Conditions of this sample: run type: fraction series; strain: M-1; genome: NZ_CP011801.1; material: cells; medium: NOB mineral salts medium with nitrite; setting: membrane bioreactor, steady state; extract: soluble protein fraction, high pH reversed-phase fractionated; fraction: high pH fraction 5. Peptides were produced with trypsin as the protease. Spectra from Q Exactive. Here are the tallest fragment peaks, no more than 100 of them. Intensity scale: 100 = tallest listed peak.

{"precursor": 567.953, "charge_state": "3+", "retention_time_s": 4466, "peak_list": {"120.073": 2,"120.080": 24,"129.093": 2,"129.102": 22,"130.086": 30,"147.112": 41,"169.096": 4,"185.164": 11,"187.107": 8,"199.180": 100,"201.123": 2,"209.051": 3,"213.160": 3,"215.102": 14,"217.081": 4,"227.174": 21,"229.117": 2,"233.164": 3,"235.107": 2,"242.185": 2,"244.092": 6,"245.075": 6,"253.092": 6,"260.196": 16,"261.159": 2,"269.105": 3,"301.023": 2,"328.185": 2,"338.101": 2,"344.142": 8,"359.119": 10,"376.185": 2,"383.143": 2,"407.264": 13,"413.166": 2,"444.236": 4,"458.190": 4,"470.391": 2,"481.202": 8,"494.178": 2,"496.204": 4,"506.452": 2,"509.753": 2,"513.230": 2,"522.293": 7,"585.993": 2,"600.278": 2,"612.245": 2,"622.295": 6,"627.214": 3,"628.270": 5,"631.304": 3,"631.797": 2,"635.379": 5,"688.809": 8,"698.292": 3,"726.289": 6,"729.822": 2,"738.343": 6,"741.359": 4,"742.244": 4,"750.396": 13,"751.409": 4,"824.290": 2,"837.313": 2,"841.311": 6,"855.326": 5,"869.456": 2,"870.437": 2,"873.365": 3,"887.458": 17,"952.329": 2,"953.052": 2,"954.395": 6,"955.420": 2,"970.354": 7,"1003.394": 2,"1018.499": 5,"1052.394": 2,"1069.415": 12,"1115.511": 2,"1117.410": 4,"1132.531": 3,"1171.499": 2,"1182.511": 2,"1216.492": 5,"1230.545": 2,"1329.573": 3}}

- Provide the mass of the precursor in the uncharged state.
  From (m/z − 1.00728) × 3 we get 1700.837 Da.

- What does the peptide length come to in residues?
  Peptide length = 14 residues.

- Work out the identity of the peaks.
  120.080 imm(F)
129.102 y1-H2O
130.086 y1-NH3
147.112 y1
185.164 internal IV-CO
187.107 internal VD-CO
199.180 a2
201.123 internal DI-CO
213.160 internal IV
215.102 internal VD
217.081 internal DE-CO
227.174 b2
229.117 internal DI
233.164 internal FL-CO
242.185 y2-H2O
244.092 internal EN
245.075 internal DE
253.092 internal HD
260.196 y2
261.159 internal FL
269.105 internal MH
328.185 internal IVD
344.142 internal VDE
359.119 internal DEN
376.185 internal IDF
407.264 y3
444.236 y7++
458.190 internal VDEN
481.202 internal HDID
509.753 y8++
522.293 y4
622.295 y10-H2O++
635.379 y5
688.809 y11++
729.822 y12-NH3++
738.343 y12++
750.396 y6
869.456 y7-H2O
870.437 y7-NH3
887.458 y7
1018.499 y8
1115.511 y9-NH3
1132.531 y9

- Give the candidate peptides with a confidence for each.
  IIVDENMHDIDFLK
Conf.: very high

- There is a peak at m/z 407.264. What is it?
  m/z 407.264 is y3: the last 3 residues (FLK), charge 1+.